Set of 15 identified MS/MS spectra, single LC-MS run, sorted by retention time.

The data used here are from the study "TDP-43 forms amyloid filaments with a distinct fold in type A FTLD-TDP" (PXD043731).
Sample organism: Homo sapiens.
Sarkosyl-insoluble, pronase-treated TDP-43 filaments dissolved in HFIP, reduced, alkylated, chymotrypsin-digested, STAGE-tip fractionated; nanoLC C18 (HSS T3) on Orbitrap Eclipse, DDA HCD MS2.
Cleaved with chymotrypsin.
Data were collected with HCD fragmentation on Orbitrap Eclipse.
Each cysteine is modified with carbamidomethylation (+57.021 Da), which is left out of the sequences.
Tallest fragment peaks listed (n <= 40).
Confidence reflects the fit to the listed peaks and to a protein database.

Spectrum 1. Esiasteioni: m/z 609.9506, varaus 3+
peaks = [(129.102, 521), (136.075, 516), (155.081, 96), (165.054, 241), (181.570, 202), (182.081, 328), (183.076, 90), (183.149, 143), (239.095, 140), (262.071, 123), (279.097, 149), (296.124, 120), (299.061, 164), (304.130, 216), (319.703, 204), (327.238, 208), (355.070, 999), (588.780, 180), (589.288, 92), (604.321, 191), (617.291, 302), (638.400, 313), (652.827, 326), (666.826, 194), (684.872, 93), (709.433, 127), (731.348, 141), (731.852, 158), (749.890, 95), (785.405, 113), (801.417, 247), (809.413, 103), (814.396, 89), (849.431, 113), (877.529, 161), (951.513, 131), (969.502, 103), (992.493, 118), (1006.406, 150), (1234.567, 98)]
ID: KVVKQCCGTDGVEANY (90%)
PTMs: only the fixed ones; Molecular formula: C75H122N22O27S2; Theoretical neutral mass: 1826.8291 Da; Backbone bonds with an ion: 7 of 15; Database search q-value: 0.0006; Source protein: Splicing factor 3B subunit 1 (SF3B1, O75533); Order not fixed by the main ion series: K1-V3, K4-D10
Annotation: 136.075 imm(Y) | 182.081 y1 | 279.097 y2-NH3 | 296.124 y2 | 327.238 b3 | 588.780 b10++ | 617.291 b11++ | 666.826 b12++ | 731.348 b13++ | 731.852 b13++ iso1

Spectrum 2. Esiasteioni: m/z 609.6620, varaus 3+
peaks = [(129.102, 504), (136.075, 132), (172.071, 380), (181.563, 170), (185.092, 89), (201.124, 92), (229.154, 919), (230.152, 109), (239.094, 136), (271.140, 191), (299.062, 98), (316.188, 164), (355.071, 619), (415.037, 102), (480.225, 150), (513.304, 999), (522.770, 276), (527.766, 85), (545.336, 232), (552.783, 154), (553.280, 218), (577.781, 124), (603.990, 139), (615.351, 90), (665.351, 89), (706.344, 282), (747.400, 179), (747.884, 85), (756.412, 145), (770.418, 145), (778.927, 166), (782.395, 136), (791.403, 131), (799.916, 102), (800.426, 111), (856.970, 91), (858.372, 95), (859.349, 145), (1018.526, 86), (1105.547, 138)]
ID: NGVDNNKNKGQLTKSPL (90%)
PTMs: none; Molecular formula: C76H131N25O27; Theoretical neutral mass: 1825.9646 Da; Backbone bonds with an ion: 6 of 16; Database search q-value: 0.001; Source protein: Septin-7 (SEPTIN7, Q16181); Order not fixed by the main ion series: D4-L12, T13-K14, P16-L17
Annotation: 172.071 b2 | 229.154 y2 | 271.140 b3 | 316.188 y3 | 545.336 y5 | 603.990 parent-NH3+++ | 747.400 b14-H2O++ | 747.884 b14-NH3++ | 756.412 b14++ | 770.418 y14-NH3++ | 778.927 y14++ | 791.403 b15-NH3++ | 799.916 b15++ | 856.970 y16++

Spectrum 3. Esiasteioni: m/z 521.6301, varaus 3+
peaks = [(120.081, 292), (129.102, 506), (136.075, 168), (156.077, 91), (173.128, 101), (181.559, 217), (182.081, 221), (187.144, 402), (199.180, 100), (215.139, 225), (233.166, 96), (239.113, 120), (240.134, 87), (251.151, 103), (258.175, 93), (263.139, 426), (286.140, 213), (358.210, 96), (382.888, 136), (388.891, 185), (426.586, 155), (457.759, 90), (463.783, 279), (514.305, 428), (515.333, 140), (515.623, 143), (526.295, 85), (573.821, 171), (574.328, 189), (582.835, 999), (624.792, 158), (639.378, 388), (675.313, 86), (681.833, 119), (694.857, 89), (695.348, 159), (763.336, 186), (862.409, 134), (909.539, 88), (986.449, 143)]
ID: GDIIHTPAKDRRAL (90%)
PTMs: none; Molecular formula: C67H115N23O20; Theoretical neutral mass: 1561.8689 Da; Backbone bonds with an ion: 5 of 13; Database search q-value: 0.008; Source protein: Succinate-semialdehyde dehydrogenase, mitochondrial (ALDH5A1, P51649); Order not fixed by the main ion series: G1-I3, P7-D10, R11-L14
Annotation: 258.175 y4++ | 286.140 b3 | 426.586 y11+++ | 463.783 y8++ | 514.305 y9++ | 515.623 parent-H2O+++ | 574.328 y10-NH3++ | 582.835 y10++ | 639.378 y11++

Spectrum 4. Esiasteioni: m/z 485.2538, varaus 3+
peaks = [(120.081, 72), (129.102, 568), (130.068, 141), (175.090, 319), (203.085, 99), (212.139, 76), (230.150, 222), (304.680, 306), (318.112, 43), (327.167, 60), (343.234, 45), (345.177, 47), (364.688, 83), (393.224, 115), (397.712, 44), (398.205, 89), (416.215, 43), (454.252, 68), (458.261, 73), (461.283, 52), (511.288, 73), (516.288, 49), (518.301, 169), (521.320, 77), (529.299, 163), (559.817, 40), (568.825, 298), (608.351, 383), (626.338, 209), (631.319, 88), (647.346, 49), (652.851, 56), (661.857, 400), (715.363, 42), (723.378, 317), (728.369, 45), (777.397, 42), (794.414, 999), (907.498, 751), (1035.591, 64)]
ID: MADTKIADSKRAF (99%)
PTMs: none; Molecular formula: C62H104N18O20S; Theoretical neutral mass: 1452.7395 Da; Backbone bonds with an ion: 10 of 12; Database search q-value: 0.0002; Source protein: Flotillin-2 (FLOT2, Q14254); Order not fixed by the main ion series: R11-F13
Annotation: 120.081 imm(F) | 175.090 a2 | 203.085 b2 | 212.139 int TK-H2O | 230.150 int TK | 304.680 y5++ | 318.112 b3 | 327.167 int DTK-H2O | 343.234 int TKI | 345.177 int DTK | 393.224 y3 | 397.712 y7++ | 416.215 int ADTK | 454.252 y8++ | 458.261 int DTKI | 518.301 y9++ | 521.320 y4 | 559.817 y10-H2O++ | 568.825 y10++ | 608.351 y5 | 626.338 y11++ | 652.851 y12-H2O++ | 661.857 y12++ | 723.378 y6 | 794.414 y7 | 907.498 y8 | 1035.591 y9

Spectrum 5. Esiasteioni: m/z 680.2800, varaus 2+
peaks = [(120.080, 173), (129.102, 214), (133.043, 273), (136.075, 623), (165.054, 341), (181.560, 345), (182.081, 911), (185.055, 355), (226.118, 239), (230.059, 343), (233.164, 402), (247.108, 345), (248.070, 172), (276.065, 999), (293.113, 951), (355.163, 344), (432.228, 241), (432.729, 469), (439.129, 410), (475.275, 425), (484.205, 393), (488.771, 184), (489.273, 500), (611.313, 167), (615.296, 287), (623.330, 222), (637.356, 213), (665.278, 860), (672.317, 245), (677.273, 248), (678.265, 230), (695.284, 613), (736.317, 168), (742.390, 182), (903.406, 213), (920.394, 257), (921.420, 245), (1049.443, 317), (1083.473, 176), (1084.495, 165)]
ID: CDYGKAPGAEEY (99%)
PTMs: only the fixed ones; Molecular formula: C58H82N14O22S; Theoretical neutral mass: 1358.5449 Da; Backbone bonds with an ion: 7 of 11; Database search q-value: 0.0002; Source protein: 2',3'-cyclic-nucleotide 3'-phosphodiesterase (CNP, P09543); Order not fixed by the main ion series: C1-D2, G4-K5, P7-A9
Annotation: 133.043 a1 | 136.075 imm(Y) | 182.081 y1 | 226.118 int APG | 248.070 a2 | 276.065 b2 | 293.113 y2-H2O | 355.163 int PGAE | 439.129 b3 | 484.205 int PGAEE | 665.278 y6 | 677.273 b6-H2O | 695.284 b6 | 736.317 y7 | 920.394 b9 | 1049.443 b10 | 1084.495 y10

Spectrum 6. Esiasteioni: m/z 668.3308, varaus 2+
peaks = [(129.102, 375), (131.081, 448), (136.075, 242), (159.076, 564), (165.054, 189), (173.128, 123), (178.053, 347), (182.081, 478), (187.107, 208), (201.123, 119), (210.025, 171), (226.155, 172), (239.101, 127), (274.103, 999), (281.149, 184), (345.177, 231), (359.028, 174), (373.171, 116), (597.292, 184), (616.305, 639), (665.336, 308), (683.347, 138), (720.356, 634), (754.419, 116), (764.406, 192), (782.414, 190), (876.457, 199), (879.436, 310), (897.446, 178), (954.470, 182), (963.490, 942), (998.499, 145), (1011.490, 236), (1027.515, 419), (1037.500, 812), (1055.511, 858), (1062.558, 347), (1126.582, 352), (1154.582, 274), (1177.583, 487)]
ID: SADVSRPPGSTVY (98%)
PTMs: none; Molecular formula: C57H90N16O21; Theoretical neutral mass: 1334.6466 Da; Backbone bonds with an ion: 8 of 12; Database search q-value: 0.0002; Source protein: Sarcosine dehydrogenase, mitochondrial (SARDH, Q9UL12); Order not fixed by the main ion series: S1-A2, P7-S10
Annotation: 131.081 a2 | 136.075 imm(Y) | 159.076 b2 | 173.128 int TV-CO | 182.081 y1 | 187.107 int VS | 201.123 int TV | 274.103 b3 | 281.149 y2 | 345.177 a4 | 373.171 b4 | 616.305 b6 | 720.356 y7 | 876.457 y8 | 954.470 b10 | 963.490 y9 | 1027.515 a11 | 1037.500 b11-H2O | 1055.511 b11 | 1062.558 y10 | 1126.582 a12 | 1154.582 b12 | 1177.583 y11

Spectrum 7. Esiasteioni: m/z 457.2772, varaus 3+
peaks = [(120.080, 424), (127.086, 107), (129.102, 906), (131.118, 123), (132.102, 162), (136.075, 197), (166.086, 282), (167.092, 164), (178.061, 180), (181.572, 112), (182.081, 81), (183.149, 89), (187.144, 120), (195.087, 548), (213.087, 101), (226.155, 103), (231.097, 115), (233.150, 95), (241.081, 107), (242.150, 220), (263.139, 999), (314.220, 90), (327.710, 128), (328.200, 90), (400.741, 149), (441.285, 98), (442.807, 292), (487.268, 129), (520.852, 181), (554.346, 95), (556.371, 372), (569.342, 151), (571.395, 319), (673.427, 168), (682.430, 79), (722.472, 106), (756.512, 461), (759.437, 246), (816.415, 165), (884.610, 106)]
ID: EEAGVKGKLGRLL (99%)
PTMs: none; Molecular formula: C60H108N18O18; Theoretical neutral mass: 1368.8089 Da; Backbone bonds with an ion: 6 of 12; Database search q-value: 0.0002; Order not fixed by the main ion series: G4-V5, G7-K8, L9-L12
Annotation: 132.102 y1 | 231.097 a2 | 241.081 b2-H2O | 314.220 int KGK | 441.285 y4-NH3 | 442.807 y8++ | 520.852 y10++ | 556.371 y11++ | 571.395 y5 | 756.512 y7 | 884.610 y8

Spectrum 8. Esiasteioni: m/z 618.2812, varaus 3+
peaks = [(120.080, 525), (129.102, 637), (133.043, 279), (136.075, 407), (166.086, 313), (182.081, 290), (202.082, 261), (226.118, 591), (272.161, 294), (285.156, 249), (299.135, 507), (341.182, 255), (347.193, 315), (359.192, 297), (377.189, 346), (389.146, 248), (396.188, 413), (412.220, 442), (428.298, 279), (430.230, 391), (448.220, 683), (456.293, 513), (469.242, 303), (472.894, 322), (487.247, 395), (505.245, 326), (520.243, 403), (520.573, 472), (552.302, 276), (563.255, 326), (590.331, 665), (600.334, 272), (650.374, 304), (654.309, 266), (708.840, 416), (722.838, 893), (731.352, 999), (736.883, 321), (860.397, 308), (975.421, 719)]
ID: RISVCDEDKFGHNEF (99%)
PTMs: only the fixed ones; Molecular formula: C79H117N23O27S; Theoretical neutral mass: 1851.8210 Da; Backbone bonds with an ion: 7 of 14; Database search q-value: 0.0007; Source protein: Rabphilin-3A (RPH3A, Q9Y2J0); Order not fixed by the main ion series: R1-V4, C5-D6, K9-G11, N13-E14
Annotation: 120.080 imm(F) | 133.043 imm(C(cam)) | 166.086 y1 | 428.298 a4 | 448.220 int DKFG | 456.293 b4 | 520.243 int EDKF | 654.309 b11++ | 722.838 b12++ | 731.352 b6 | 860.397 b7 | 975.421 b8

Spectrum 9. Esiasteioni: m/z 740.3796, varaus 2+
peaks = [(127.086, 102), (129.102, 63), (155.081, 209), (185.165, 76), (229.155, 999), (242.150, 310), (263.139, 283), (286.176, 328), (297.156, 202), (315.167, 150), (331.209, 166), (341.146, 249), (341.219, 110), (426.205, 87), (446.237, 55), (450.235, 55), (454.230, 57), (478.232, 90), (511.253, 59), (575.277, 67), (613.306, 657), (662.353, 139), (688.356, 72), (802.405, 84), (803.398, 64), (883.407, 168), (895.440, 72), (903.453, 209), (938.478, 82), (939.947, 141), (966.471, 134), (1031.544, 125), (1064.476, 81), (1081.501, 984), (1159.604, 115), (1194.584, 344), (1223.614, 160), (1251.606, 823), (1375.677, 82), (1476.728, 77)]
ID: RVNAGDQPGADLGPL (90%)
PTMs: none; Molecular formula: C62H102N20O22; Theoretical neutral mass: 1478.7478 Da; Backbone bonds with an ion: 6 of 14; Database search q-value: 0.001; Source protein: Methylmalonate-semialdehyde/malonate-semialdehyde dehydrogenase [acylating], mitochondrial (ALDH6A1, Q02252); Order not fixed by the main ion series: R1-D6, Q7-G9, P14-L15
Annotation: 127.086 int PG-CO | 155.081 int PG | 229.155 y2 | 286.176 y3 | 341.146 int DQP | 454.230 int PGADL | 511.253 int PGADLG | 613.306 b6 | 895.440 b9 | 938.478 a10 | 966.471 b10 | 1064.476 b11-NH3 | 1081.501 b11 | 1194.584 b12 | 1223.614 a13 | 1251.606 b13

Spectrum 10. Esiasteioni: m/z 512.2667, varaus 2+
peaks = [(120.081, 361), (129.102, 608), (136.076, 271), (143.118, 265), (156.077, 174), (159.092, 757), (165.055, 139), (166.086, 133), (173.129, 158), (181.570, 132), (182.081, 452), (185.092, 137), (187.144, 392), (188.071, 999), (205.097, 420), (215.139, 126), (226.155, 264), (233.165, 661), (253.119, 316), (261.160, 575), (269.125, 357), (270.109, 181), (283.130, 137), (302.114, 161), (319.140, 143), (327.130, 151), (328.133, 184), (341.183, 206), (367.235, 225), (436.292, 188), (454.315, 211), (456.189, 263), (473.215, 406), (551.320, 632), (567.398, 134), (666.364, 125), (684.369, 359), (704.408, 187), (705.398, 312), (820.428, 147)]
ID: DPKPIPGNW (99%)
PTMs: none; Molecular formula: C48H70N12O13; Theoretical neutral mass: 1022.5185 Da; Backbone bonds with an ion: 4 of 8; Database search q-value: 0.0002; Source protein: Glutamine synthetase (GLUL, P15104); Order not fixed by the main ion series: D1-K3, P4-I5, P6-G7
Annotation: 159.092 imm(W) | 185.092 a2 | 205.097 y1 | 269.125 int PGN | 302.114 y2-NH3 | 319.140 y2 | 341.183 b3 | 436.292 int PKPI | 456.189 y4-NH3 | 473.215 y4 | 551.320 b5 | 705.398 b7

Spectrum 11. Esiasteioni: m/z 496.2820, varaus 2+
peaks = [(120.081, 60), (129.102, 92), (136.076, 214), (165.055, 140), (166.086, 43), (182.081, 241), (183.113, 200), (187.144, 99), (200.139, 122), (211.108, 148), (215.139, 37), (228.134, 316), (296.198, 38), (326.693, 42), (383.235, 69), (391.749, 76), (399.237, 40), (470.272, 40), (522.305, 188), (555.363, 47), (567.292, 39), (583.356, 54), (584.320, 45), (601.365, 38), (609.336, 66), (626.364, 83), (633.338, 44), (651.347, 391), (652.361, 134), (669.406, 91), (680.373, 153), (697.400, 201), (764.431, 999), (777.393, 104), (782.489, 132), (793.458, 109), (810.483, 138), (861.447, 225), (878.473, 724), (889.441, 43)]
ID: LNLERALY (99%)
PTMs: none; Molecular formula: C45H74N12O13; Theoretical neutral mass: 990.5498 Da; Backbone bonds with an ion: 7 of 7; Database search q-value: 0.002; Source protein: Cytoplasmic dynein 1 heavy chain 1 (DYNC1H1, Q14204); Order not fixed by the main ion series: none
Annotation: 136.076 imm(Y) | 182.081 y1 | 200.139 a2 | 211.108 b2-NH3 | 228.134 b2 | 399.237 int LER | 470.272 int LERA | 522.305 y4 | 609.336 b5-NH3 | 626.364 b5 | 633.338 y5-H2O | 651.347 y5 | 669.406 a6 | 680.373 b6-NH3 | 697.400 b6 | 764.431 y6 | 782.489 a7 | 793.458 b7-NH3 | 810.483 b7 | 861.447 y7-NH3 | 878.473 y7

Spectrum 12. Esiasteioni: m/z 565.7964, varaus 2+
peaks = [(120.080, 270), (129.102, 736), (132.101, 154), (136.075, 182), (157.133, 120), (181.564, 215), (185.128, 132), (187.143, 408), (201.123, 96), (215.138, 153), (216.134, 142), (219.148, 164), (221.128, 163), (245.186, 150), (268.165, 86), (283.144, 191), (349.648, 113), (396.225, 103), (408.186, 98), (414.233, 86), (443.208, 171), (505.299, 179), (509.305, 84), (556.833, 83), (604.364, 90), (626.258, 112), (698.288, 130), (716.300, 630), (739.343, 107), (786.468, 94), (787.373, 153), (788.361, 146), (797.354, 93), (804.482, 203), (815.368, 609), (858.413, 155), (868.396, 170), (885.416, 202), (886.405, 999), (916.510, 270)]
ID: HTEFGSGVAIL (90%)
PTMs: none; Molecular formula: C51H79N13O16; Theoretical neutral mass: 1129.5768 Da; Backbone bonds with an ion: 4 of 10; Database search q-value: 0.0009; Source protein: Vacuolar protein sorting-associated protein 16 homolog (VPS16, Q9H269); Order not fixed by the main ion series: H1-G7
Annotation: 120.080 imm(F) | 132.101 y1 | 157.133 int AI-CO | 185.128 int AI | 245.186 y2 | 349.648 b7-H2O++ | 408.186 b8++ | 698.288 b7-H2O | 716.300 b7 | 787.373 a8 | 797.354 b8-H2O | 815.368 b8 | 858.413 a9 | 868.396 b9-H2O | 886.405 b9

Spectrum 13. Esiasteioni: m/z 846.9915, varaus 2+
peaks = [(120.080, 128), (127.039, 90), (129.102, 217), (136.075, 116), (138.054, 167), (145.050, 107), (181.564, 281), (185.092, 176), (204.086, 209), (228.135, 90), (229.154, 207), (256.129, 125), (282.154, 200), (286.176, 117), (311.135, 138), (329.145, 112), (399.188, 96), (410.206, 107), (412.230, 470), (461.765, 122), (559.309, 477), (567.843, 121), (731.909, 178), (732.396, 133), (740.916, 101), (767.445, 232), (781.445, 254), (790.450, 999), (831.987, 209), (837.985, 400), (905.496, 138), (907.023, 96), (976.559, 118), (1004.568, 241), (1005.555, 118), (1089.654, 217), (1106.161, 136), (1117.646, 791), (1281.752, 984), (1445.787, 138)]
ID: [Acetyl]-AAARPSLGRVLPGSSVL (90%)
PTMs: acetylation on the N-terminus; Molecular formula: C74H129N23O22; Theoretical neutral mass: 1691.9683 Da; Backbone bonds with an ion: 7 of 16; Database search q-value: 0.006; Source protein: Isochorismatase domain-containing protein 2 (ISOC2, Q96AB3); Order not fixed by the main ion series: A1-A2, P5-R9, V10-L11, P12-S15
Annotation: 185.092 b2 | 228.135 a3 | 256.129 b3 | 329.145 int PGSS | 412.230 b4 | 461.765 b9++ | 559.309 y6 | 567.843 b11++ | 731.909 b15++ | 781.445 b16++ | 837.985 parent-H2O++ | 905.496 b9-NH3 | 1004.568 b10-NH3 | 1117.646 b11-NH3 | 1281.752 y13 | 1445.787 b15-NH3

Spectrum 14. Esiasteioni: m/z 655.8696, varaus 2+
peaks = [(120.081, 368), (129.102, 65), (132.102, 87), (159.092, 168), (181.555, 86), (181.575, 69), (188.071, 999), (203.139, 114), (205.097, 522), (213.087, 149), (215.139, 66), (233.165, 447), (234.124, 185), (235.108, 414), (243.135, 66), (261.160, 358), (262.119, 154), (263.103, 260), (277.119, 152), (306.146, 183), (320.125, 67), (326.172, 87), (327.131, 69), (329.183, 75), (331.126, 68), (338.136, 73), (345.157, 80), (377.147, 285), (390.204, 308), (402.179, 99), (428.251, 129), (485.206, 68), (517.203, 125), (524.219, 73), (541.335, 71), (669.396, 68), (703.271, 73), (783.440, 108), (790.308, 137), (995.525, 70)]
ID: ITNVLQNPDLAL (90%)
PTMs: none; Molecular formula: C58H99N15O19; Theoretical neutral mass: 1309.7242 Da; Backbone bonds with an ion: 9 of 11; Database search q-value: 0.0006; Source protein: Clathrin heavy chain 1 (CLTC, Q00610); Order not fixed by the main ion series: I1-T2, P8-D9
Annotation: 132.102 y1 | 203.139 y2 | 215.139 b2 | 329.183 b3 | 428.251 b4 | 541.335 b5 | 669.396 b6 | 783.440 b7 | 995.525 b9

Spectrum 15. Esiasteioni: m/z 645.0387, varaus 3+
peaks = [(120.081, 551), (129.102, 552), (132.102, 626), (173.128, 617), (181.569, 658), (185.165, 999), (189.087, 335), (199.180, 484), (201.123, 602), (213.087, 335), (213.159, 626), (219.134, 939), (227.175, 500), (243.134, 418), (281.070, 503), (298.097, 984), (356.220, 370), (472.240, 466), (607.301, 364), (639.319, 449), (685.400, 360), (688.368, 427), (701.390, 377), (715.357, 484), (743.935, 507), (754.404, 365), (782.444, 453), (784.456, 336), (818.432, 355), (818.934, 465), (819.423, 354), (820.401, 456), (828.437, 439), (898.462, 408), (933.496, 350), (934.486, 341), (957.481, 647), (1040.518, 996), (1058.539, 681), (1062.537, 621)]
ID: LVDTKQVKIGDFGLVTSL (90%)
PTMs: none; Molecular formula: C88H149N21O27; Theoretical neutral mass: 1932.0932 Da; Backbone bonds with an ion: 5 of 17; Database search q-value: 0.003; Source protein: Interferon-induced, double-stranded RNA-activated protein kinase (EIF2AK2, P19525); Order not fixed by the main ion series: L1-V2, D3-V7, K8-G13, L14-T16
Annotation: 120.081 imm(F) | 132.102 y1 | 185.165 a2 | 201.123 y2-H2O | 213.159 b2 | 219.134 y2 | 701.390 b13++ | 743.935 y14-H2O++ | 784.456 b7